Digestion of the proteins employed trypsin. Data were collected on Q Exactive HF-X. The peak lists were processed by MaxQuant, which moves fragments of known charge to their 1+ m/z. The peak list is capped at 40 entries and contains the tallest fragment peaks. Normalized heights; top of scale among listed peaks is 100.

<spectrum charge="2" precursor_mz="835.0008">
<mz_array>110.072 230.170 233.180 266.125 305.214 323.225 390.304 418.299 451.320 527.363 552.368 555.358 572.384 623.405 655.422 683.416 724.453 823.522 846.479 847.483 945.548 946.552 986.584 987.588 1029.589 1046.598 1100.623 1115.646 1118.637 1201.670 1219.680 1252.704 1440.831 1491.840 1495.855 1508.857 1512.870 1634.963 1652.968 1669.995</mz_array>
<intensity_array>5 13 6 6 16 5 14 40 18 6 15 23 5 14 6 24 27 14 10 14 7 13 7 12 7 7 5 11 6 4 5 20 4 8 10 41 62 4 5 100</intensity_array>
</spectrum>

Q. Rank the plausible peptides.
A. (tmtpro)-LHQYVTATK(tmtpro) (confidence 99%)

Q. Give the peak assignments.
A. 110.072 [immonium H] | 266.125 [int(HQ)] | 305.214 [whole tag] | 390.304 [a1] | 418.299 [b1] | 451.320 [y1] | 527.363 [a2] | 552.368 [y2] | 555.358 [b2] | 623.405 [y3] | 655.422 [a3] | 683.416 [b3] | 724.453 [y4] | 823.522 [y5] | 846.479 [b4] | 945.548 [b5] | 986.584 [y6] | 1046.598 [b6]

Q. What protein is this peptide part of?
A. Geranylgeranyl transferase type-2 subunit alpha (RABGGTA, A0A9F2RCT5), residues 25 to 33.